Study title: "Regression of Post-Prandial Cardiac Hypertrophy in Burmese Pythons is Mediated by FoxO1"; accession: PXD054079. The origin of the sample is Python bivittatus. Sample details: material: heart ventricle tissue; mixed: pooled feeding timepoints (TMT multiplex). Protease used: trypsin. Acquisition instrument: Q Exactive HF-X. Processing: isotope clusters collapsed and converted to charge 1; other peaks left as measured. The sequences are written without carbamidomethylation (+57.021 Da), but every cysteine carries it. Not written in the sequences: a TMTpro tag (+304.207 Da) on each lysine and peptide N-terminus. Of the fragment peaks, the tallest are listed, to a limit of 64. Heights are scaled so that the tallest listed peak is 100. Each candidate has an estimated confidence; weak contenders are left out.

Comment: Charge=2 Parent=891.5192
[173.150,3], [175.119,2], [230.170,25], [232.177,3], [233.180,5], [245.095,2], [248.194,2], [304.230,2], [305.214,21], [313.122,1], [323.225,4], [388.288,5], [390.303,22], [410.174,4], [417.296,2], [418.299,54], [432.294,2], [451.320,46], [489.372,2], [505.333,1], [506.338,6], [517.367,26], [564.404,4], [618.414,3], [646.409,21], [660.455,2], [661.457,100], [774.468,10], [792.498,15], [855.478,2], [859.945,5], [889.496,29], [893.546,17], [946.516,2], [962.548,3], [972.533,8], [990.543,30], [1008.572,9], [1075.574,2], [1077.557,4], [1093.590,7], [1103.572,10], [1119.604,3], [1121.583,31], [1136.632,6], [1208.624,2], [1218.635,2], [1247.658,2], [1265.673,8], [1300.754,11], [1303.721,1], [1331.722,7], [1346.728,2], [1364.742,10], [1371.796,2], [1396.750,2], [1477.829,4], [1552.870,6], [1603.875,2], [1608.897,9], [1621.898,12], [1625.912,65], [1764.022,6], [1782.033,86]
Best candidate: IVEQDTMPLK
Estimated confidence: 99%
Error: -0.9 ppm
Matched intensity: 74%
Bonds covered: 9 of 9
Observed mass: 1781.024 Da
Order taken from the database: none
Peak identities:
- 451.320: y(1)
- 564.404: y(2)
- 661.457: y(3)
- 792.498: y(4)
- 893.546: y(5)
- 1008.572: y(6)
- 1136.632: y(7)
- 1265.673: y(8)
- 1364.742: y(9)
- 418.299: b(1)
- 517.367: b(2)
- 646.409: b(3)
- 774.468: b(4)
- 889.496: b(5)
- 990.543: b(6)
- 1121.583: b(7)
- 1218.635: b(8)
- 1331.722: b(9)
- 1119.604: y(7)-NH3
- 1247.658: y(8)-H2O
- 1346.728: y(9)-H2O
- 972.533: b(6)-H2O
- 1103.572: b(7)-H2O
- 390.303: a(1)
- 489.372: a(2)
- 618.414: a(3)
- 962.548: a(6)
- 1093.590: a(7)
- 1303.721: a(9)
- 1782.033: prec
- 305.214: intact tag